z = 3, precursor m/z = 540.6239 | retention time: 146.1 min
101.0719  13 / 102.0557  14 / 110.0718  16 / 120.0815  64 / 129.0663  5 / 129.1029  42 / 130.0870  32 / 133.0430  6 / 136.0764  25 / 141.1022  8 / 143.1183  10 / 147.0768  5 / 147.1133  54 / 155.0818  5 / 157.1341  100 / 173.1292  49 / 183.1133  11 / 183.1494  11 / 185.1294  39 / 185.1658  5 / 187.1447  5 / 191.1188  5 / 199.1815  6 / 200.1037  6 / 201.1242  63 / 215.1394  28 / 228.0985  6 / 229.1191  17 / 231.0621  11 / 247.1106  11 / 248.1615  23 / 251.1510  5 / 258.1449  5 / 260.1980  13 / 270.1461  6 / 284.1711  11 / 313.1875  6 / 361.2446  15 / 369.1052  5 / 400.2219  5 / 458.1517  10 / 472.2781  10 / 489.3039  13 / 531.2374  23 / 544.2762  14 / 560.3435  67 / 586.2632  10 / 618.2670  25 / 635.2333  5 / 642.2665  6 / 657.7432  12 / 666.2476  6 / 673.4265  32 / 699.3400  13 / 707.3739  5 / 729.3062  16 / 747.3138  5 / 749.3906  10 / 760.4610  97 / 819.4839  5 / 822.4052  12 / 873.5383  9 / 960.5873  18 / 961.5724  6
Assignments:
m/z 101.07: Q immonium
m/z 129.10: y1-H2O+
m/z 130.09: y1-NH3+
m/z 147.11: y1+
m/z 157.13: a2+
m/z 173.13: internal-SI-CO
m/z 183.11: internal-SI-H2O
m/z 185.13: b2+
m/z 187.14: internal-LT-CO
m/z 200.10: internal-AQ
m/z 201.12: internal-SI
m/z 215.14: internal-LT
m/z 229.12: internal-ID
m/z 231.06: internal-DD
m/z 248.16: y2+
m/z 313.19: internal-LAQ
m/z 361.24: y3+
m/z 400.22: internal-SLAQ
m/z 472.28: y4-NH3+
m/z 489.30: y4+
m/z 560.34: y5+
m/z 642.27: b7-H2O+
m/z 673.43: y6+
m/z 729.31: b8-H2O+
m/z 747.31: b8+
m/z 760.46: y7+
m/z 873.54: y8+
m/z 960.59: y9+
Match: AIDDSSASISLAQLTK (confident)
Calculated monoisotopic mass: 1618.8414 Da
Bonds covered: 10 of 15
From protein: E3 ubiquitin-protein ligase RBBP6 (RBBP6, Q7Z6E9)
Protein's organism: Homo sapiens
Stretches of unproven order: A1-I2, D3-A7

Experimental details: Material from Homo sapiens was analysed. Experimental condition: material: colorectal tissue, microdissected cells (FFPE); clinical group: adenoma. Enzyme: trypsin. The spectra were recorded with HCD fragmentation.